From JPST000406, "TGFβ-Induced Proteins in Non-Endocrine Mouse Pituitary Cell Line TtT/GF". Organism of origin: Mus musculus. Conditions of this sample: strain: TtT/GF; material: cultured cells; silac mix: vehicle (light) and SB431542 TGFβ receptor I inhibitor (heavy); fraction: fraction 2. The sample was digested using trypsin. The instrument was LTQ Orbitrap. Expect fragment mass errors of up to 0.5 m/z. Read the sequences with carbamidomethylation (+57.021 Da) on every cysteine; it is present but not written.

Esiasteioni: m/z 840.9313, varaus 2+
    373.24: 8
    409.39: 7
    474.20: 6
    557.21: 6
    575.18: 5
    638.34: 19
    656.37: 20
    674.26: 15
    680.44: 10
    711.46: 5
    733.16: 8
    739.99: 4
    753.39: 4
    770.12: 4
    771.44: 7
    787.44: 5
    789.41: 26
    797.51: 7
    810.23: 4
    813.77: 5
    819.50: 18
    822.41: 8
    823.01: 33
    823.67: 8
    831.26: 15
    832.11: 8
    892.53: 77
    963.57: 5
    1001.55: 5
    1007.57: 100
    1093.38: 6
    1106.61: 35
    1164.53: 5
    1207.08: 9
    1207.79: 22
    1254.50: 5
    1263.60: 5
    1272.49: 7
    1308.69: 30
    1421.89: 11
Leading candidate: CVLTTVDPDTGIIDR[Label:13C(6)] [99%]
Modified residues: a heavy SILAC label on R15
Formula: C64[13C]6H119N19O26S
Error: -0.9 ppm
Matched intensity: 68%
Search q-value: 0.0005
Species: Mus musculus
Residues the ladder does not order: C1-V2, P8-D9, T10-I12, I13-R15
Assignments: b3 373.24, y3 409.39, b4 474.20, b5-H2O 557.21, b5 575.18, b6-H2O 656.37, b6 674.26, y6 680.44, y13^2 711.46, b7-H2O 771.44, b7 789.41, y8 892.53, b9 1001.55, y9 1007.57, y10 1106.61, y11 1207.79, b12-H2O 1254.50, y12 1308.69, y13 1421.89